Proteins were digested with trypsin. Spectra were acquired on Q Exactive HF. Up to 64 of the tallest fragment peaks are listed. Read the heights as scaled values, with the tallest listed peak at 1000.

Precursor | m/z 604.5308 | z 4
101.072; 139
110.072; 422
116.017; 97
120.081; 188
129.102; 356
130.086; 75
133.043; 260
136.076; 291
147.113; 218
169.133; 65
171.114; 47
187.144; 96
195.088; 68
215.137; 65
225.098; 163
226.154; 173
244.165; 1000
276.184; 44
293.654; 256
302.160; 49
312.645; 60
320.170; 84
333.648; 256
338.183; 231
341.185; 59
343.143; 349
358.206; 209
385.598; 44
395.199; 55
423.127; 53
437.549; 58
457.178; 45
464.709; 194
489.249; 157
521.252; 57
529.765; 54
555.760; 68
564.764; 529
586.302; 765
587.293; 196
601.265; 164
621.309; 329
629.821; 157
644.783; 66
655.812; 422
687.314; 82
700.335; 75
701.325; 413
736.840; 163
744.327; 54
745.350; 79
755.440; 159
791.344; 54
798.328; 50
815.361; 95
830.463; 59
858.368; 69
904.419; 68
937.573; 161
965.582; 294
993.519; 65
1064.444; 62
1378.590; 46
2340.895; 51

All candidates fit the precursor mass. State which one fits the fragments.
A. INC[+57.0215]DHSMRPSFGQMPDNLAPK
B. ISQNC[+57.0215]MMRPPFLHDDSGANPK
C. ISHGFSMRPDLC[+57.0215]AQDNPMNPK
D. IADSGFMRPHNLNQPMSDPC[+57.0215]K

It is C, ISHGFSMRPDLC[+57.0215]AQDNPMNPK.

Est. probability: 99%
Assignments: y(1) +K = 147.11, y(2) +P = 244.17, y(3) +N = 358.21, y(4) +M = 489.25, y(5) +P = 586.30, y(5)(2+) = 293.65, y(6) +N = 700.34, y(7) +D = 815.36, b(3) +ISH = 338.18, b(4) +G = 395.20, b(10)(2+) = 564.76, b(11)(2+) +L = 621.31, b(12)(2+) +C[+57.0215] = 701.33, b(13)(2+) +A = 736.84, b(15)(2+) +QD = 858.37, y(1)-H2O = 129.10, y(1)-NH3 = 130.09, y(2)-H2O = 226.15, y(3)-NH3 = 341.19, b(3)-H2O = 320.17, b(10)-H2O(2+) = 555.76, int HG = 195.09, int SH = 225.10, int NPM = 343.14, Q immonium = 101.07, H immonium = 110.07, F immonium = 120.08, C(cam) immonium = 133.04